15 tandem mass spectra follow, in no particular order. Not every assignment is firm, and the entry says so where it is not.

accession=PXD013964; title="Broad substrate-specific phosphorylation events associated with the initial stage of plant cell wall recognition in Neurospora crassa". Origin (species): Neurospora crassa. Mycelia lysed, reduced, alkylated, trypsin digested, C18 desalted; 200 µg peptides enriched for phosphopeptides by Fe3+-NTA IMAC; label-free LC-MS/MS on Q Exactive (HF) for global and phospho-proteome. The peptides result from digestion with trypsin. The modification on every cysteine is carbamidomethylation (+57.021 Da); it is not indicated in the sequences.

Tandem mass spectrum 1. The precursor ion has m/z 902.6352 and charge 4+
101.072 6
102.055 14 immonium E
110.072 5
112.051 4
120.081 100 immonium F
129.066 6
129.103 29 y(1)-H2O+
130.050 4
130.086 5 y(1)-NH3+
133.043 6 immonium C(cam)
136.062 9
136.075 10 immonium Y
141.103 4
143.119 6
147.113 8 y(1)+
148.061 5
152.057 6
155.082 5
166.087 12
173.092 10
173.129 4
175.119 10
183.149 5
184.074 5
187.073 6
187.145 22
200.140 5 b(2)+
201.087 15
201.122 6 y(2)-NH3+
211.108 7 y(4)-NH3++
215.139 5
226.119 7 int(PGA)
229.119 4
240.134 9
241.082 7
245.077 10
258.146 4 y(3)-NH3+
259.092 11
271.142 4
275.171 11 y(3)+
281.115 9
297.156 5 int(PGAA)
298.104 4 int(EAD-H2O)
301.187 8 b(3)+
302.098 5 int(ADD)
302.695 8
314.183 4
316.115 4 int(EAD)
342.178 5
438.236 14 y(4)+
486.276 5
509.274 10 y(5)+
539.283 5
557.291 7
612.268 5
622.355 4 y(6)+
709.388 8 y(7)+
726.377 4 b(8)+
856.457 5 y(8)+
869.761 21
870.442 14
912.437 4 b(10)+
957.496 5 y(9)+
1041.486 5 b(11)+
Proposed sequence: KATPGAAEADEAEADDEEGEDLCNCTFSLAYGAK via the M+2 peak (confidence 85%)
Explained intensity: 51%
Precursor neutral mass: 3606.512 Da (M+2 peak)

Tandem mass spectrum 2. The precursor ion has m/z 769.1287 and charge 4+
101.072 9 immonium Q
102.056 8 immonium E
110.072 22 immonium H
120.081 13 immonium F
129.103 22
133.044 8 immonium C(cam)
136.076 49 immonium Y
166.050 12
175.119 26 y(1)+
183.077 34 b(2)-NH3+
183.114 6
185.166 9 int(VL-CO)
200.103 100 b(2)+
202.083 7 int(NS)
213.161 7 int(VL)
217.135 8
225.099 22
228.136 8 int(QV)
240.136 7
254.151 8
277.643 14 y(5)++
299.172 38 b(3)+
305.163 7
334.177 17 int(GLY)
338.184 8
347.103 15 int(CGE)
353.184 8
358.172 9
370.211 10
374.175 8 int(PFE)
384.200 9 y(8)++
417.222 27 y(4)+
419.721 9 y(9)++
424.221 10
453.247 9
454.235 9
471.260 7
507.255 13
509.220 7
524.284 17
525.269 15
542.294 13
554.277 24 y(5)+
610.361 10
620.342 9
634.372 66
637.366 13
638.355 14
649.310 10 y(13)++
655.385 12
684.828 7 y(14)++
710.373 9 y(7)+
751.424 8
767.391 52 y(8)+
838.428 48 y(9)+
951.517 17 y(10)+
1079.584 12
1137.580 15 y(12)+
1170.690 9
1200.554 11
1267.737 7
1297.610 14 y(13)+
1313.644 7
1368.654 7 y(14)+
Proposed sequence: AQVLNSEQKPFEGLYACGELAGGVHGANR via the M+1 peak (confidence 75%); AQVLN[Deamidated]SEQKPFEGLYACGELAGGVHGANR (confidence 10%)
Precursor neutral mass: 3072.486 Da (M+1 peak)

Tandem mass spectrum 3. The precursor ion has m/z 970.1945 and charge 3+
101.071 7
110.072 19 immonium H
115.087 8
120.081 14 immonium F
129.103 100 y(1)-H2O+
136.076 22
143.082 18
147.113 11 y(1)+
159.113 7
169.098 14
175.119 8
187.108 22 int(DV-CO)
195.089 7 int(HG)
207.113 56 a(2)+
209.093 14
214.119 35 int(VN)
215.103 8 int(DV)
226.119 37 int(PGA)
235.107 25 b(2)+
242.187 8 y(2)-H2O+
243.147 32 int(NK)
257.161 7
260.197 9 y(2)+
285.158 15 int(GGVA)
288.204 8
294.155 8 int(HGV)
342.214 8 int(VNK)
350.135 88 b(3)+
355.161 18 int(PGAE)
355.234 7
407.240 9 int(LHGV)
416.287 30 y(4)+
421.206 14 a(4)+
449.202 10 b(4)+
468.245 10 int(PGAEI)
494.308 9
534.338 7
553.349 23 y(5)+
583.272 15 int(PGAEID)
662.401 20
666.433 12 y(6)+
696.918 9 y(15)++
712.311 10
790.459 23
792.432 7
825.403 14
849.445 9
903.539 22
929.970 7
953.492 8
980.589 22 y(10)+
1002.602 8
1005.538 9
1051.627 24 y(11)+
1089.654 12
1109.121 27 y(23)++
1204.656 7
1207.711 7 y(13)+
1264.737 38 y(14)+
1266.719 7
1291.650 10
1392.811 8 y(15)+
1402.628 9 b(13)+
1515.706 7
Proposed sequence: SFDVNKPGAEIDELKGGVAGGSILHGVLK via the M+1 peak (confidence 98%)
Explained intensity: 71%
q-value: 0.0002
Precursor neutral mass: 2907.562 Da (M+1 peak)

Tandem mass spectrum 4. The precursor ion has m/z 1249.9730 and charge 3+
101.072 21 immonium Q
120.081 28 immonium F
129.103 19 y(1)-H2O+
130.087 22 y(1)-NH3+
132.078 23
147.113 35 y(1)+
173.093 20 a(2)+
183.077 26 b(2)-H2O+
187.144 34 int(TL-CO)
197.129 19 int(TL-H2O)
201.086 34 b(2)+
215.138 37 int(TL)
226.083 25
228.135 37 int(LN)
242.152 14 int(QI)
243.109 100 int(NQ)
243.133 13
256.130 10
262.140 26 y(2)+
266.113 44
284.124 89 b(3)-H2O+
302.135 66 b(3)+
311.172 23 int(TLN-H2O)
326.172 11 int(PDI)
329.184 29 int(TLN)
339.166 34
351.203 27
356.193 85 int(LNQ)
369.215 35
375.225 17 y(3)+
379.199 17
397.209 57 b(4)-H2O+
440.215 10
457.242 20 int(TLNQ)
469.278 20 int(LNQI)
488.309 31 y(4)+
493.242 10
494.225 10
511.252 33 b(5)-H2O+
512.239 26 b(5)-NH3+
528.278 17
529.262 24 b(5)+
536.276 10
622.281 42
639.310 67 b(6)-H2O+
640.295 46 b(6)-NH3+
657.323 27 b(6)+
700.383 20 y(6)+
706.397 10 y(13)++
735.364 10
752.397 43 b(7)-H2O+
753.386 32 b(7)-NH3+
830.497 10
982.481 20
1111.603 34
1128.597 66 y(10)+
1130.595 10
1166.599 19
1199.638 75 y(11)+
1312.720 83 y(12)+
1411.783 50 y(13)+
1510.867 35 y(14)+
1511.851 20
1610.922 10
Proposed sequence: EATLNQILTEMDGFNTTEQVVVLAGTNRPDILDK via the M+2 peak (confidence 80%); EATLNQILTEMDGFN[Deamidated]TTEQVVVLAGTNRPDILDK via the M+1 peak (confidence 5%)
Precursor neutral mass: 3746.897 Da (M+2 peak)

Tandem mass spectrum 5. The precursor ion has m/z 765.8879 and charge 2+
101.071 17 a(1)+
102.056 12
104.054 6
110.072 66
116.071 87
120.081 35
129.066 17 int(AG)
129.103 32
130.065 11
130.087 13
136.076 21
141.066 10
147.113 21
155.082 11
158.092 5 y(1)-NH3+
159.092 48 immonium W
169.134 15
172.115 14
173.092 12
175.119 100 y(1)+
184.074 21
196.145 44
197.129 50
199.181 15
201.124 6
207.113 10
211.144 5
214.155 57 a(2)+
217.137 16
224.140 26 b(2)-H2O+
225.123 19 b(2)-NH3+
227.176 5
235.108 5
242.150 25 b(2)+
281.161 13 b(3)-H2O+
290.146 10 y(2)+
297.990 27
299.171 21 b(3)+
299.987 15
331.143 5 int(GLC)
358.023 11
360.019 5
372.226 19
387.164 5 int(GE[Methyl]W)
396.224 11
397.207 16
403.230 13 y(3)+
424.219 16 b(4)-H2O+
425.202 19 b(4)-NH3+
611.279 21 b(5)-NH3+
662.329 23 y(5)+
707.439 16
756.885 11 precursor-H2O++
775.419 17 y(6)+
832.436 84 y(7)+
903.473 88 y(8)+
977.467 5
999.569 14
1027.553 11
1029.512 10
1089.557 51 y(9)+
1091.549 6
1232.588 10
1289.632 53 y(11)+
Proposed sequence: QLGE[Methyl]WAGLCVLDR (confidence 90%)
Explained intensity: 52%
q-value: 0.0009
Precursor neutral mass: 1529.761 Da

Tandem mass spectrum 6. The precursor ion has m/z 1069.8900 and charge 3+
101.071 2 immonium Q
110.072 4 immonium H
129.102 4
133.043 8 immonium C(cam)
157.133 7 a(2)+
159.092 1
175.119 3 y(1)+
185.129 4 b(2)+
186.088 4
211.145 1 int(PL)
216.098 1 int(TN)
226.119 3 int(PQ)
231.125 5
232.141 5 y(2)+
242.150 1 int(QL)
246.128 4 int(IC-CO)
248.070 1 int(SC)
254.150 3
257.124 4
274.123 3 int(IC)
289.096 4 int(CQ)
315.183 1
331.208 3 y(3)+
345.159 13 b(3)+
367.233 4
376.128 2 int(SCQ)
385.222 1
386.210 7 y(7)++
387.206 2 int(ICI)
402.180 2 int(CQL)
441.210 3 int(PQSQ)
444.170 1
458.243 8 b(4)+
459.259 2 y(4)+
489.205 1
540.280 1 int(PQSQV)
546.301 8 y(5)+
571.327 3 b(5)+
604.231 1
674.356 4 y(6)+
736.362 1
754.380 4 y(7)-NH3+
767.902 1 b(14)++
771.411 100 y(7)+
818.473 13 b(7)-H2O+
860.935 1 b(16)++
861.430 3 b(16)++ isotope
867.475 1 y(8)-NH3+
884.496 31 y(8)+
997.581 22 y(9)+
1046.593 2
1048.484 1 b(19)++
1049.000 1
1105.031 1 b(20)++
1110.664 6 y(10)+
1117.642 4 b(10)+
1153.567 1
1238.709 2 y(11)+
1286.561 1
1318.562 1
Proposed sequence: AICILKHPLASTNDADSCQLIIPQSQVGR via the M+2 peak (confidence 98%)
Explained intensity: 89%
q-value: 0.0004
Precursor neutral mass: 3206.648 Da (M+2 peak)

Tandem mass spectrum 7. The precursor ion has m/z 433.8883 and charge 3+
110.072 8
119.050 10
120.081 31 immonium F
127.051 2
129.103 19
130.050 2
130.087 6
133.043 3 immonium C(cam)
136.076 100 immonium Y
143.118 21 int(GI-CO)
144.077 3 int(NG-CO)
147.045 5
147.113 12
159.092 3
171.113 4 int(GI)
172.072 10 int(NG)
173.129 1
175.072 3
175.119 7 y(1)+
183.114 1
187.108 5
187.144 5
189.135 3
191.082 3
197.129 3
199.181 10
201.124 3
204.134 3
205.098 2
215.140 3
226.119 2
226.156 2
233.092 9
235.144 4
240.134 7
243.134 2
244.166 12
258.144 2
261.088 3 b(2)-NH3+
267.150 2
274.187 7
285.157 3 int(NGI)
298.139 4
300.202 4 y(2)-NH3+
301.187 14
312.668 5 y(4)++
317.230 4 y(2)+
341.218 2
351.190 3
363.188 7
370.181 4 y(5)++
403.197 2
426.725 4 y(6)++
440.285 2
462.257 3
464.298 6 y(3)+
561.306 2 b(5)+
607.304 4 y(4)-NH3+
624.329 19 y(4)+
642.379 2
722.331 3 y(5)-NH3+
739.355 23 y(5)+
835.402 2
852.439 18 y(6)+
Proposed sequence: YNGIIDCFK[Methyl]R (confidence 75%); YNGIIDCFKR[Methyl] (confidence 10%)
Precursor neutral mass: 1298.643 Da

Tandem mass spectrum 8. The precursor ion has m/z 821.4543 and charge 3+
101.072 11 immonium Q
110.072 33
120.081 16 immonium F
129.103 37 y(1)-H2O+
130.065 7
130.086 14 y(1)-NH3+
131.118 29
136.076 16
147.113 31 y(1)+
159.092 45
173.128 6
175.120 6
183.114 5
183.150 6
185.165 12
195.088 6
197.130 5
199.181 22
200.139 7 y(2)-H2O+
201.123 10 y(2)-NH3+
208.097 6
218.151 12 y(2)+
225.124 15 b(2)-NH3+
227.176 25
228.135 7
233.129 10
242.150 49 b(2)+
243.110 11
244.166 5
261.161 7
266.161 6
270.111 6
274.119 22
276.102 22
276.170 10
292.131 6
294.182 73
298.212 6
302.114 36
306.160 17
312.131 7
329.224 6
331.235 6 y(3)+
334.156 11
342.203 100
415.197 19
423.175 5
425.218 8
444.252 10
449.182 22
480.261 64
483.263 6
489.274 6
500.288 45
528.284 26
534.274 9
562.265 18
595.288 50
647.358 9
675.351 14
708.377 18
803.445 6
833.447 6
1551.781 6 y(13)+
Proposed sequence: LQINQSIIFCNSTNRVELLAK via the M+1 peak (confidence 75%); LQIN[Deamidated]QSIIFCNSTNRVELLAK (confidence 5%)
Precursor neutral mass: 2461.341 Da (M+1 peak)

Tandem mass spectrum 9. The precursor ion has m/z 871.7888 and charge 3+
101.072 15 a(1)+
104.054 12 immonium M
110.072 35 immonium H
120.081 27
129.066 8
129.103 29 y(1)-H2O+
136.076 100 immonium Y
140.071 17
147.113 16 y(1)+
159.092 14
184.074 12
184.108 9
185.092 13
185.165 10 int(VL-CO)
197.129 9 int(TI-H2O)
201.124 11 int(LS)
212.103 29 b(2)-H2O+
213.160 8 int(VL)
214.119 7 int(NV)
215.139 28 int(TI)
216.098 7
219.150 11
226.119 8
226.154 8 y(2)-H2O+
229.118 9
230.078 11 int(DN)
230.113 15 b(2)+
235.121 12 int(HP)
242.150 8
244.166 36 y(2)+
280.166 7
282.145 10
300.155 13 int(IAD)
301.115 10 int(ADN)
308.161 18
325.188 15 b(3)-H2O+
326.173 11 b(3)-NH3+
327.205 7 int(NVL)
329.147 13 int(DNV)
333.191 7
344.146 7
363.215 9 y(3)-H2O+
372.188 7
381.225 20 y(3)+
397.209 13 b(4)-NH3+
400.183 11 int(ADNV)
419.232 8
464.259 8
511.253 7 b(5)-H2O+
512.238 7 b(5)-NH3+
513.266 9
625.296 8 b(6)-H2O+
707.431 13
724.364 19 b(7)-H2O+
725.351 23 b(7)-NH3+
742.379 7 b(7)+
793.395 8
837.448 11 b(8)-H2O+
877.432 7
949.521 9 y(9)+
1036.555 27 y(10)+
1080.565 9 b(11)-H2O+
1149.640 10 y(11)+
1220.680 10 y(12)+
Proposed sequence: QTIADNVLVGSYMALSNQGGLVHPK via the M+1 peak (confidence 90%)
Explained intensity: 72%
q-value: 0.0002
Precursor neutral mass: 2612.345 Da (M+1 peak)

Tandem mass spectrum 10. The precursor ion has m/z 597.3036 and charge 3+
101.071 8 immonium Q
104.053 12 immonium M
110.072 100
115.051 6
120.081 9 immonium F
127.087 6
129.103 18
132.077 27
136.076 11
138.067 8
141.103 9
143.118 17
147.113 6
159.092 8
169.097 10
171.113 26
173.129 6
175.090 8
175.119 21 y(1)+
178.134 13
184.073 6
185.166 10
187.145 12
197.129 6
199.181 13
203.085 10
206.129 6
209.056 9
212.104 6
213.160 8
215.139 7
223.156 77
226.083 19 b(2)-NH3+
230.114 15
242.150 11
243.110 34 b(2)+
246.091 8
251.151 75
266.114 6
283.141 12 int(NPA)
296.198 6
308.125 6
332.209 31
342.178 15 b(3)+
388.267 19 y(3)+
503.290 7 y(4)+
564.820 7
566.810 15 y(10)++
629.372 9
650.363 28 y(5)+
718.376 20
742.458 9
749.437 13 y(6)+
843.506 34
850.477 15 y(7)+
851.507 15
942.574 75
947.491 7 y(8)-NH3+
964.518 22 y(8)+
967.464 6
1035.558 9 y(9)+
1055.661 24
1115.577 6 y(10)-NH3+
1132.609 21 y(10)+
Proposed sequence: NQVAMNPANTVFDAK[Methyl]R (confidence 80%); NQVAMNPANTVFD[Methyl]AKR (confidence 5%)
Precursor neutral mass: 1788.889 Da

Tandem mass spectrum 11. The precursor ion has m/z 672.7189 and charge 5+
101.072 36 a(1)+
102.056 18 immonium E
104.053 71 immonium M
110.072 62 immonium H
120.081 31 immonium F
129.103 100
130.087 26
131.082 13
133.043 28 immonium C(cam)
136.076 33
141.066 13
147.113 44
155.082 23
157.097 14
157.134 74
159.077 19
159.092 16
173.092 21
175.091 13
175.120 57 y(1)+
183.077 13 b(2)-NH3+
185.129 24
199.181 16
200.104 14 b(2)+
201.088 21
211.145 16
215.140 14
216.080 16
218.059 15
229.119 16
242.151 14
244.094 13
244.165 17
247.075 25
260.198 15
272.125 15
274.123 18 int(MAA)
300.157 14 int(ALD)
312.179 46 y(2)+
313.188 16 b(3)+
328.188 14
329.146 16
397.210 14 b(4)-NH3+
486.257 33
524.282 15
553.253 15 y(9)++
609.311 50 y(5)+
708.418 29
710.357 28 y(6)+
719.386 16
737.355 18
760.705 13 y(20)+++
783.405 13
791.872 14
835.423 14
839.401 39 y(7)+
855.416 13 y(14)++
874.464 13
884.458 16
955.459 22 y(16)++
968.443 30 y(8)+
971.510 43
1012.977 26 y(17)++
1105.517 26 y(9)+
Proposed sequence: QAITSAGTGCMAALDAEKFLSEHEETPAEHR via the M+2 peak (confidence 90%)
Explained intensity: 44%
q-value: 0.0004
Precursor neutral mass: 3358.558 Da (M+2 peak)

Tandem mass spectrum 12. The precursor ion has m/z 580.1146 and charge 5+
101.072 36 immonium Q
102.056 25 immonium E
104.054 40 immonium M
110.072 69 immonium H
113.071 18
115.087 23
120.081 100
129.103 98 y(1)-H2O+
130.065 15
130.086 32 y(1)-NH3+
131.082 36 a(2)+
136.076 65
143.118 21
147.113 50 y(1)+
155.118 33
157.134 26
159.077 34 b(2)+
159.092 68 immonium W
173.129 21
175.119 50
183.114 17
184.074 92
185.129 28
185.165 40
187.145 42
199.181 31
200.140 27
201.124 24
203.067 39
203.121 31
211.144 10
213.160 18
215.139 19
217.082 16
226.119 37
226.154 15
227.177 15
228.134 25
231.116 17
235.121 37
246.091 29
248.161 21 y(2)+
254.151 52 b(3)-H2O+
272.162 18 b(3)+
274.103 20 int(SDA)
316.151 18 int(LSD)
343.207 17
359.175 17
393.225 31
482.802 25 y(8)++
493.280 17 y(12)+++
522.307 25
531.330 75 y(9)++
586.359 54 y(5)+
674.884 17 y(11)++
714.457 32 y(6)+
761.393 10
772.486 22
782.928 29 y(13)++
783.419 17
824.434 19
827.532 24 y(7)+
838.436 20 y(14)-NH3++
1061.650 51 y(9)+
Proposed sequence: GTIVM[Oxidation]NLLSDAAQSETWPHIKPQITK via the M+2 peak (confidence 80%); GTIVM[Oxidation]N[Deamidated]LLSDAAQSETWPHIKPQITK via the M+1 peak (confidence 5%)
Precursor neutral mass: 2895.537 Da (M+2 peak)

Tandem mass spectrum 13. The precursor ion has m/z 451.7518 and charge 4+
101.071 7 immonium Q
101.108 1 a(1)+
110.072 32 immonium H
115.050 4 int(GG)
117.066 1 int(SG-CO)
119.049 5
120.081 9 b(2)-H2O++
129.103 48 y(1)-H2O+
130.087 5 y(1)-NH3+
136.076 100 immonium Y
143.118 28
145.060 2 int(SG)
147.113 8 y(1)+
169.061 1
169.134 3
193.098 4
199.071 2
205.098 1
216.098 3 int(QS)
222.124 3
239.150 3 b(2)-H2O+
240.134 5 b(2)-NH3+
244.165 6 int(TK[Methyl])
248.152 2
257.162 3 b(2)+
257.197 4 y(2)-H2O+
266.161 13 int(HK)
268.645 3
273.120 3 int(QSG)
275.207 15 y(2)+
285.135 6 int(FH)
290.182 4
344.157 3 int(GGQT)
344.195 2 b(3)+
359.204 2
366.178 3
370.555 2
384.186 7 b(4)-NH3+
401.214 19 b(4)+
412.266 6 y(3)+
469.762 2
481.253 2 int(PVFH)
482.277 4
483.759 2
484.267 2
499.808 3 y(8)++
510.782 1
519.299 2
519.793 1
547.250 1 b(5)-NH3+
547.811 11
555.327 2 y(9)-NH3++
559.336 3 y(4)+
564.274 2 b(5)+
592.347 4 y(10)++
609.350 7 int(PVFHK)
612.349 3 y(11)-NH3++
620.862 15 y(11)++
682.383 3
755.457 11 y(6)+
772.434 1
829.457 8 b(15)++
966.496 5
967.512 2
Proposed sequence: KQSGYGGQTK[Methyl]PVFHKK (confidence 85%)
Explained intensity: 79%
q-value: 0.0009
Precursor neutral mass: 1802.978 Da

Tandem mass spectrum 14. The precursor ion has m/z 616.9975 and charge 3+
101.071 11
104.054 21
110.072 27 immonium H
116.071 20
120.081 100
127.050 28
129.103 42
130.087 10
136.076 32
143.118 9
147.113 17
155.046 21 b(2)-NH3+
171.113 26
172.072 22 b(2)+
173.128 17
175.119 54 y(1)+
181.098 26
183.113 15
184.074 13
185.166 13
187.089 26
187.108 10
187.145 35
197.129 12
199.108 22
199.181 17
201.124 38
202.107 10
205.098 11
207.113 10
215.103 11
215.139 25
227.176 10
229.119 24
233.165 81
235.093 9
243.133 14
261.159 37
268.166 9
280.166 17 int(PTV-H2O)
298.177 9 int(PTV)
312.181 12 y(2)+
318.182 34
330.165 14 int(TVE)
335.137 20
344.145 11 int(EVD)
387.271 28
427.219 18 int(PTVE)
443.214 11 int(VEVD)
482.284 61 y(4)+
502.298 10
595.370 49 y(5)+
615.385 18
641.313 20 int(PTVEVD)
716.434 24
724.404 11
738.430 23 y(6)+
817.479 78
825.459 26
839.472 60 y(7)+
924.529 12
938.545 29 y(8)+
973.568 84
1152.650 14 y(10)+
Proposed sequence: GNPTVEVDVVTE[Methyl]LGLHR (confidence 55%); GNPTVEVD[Methyl]VVTELGLHR (confidence 25%); GNPTVE[Methyl]VDVVTELGLHR (confidence 5%)
Precursor neutral mass: 1847.971 Da

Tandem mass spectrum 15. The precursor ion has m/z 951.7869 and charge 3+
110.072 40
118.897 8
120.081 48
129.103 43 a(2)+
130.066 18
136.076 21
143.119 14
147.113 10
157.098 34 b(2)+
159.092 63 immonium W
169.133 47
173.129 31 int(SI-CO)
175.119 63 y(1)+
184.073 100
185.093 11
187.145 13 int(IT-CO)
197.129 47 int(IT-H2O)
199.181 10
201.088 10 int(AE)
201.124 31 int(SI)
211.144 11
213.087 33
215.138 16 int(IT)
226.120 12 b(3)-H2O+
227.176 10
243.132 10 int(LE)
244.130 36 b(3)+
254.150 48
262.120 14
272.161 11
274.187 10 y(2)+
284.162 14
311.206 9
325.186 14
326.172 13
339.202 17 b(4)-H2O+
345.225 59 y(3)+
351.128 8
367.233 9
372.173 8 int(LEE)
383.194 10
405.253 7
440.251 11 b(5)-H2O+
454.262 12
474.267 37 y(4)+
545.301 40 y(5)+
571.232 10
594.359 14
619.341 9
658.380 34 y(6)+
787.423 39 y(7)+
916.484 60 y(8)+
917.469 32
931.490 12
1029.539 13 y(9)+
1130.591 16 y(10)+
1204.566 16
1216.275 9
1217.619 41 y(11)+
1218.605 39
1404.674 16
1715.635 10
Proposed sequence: GVSITDACIDWESTVSTLEELAEAVR via the M+2 peak (confidence 99%)
Explained intensity: 53%
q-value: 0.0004
Precursor neutral mass: 2852.339 Da (M+2 peak)